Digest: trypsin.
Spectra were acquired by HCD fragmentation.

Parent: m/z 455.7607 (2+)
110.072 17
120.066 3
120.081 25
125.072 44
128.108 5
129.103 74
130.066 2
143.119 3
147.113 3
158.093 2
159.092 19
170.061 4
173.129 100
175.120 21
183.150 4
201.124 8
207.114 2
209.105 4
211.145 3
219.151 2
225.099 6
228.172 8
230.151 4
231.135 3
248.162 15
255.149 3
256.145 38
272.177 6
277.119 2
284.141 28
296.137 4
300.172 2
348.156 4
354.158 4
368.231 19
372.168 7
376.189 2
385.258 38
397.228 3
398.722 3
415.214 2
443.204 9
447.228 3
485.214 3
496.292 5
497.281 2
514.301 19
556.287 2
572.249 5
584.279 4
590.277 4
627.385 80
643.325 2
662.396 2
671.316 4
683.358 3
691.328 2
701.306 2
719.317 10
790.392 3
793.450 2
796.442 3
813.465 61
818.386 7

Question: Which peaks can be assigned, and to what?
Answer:
175.120 → y1 +R
385.258 → y3 +PL
514.301 → y4 +E
627.385 → y5 +L
813.465 → y6 +W
284.141 → b2 +PW
397.228 → b3 +L
158.093 → y1-NH3
368.231 → y3-NH3
496.292 → y4-H2O
796.442 → y6-NH3
398.722 → y6-NH3++
256.145 → a2
183.150 → int(PL-CO)
211.145 → int(PL)
272.177 → int(WL-CO)
300.172 → int(WL)
159.092 → imm. W

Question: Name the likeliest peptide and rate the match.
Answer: PWLEPLR
Match confidence: 99%

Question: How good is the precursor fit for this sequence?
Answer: The calculated m/z equals 455.7609; accordingly, the error equals -0.4 ppm.

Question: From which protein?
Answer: Photosystem II CP43 reaction center protein (psbC, Q9XPS4), residues 364 to 370; the same sequence is also encoded elsewhere (other genes: 3).

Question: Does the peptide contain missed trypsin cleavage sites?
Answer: Zero.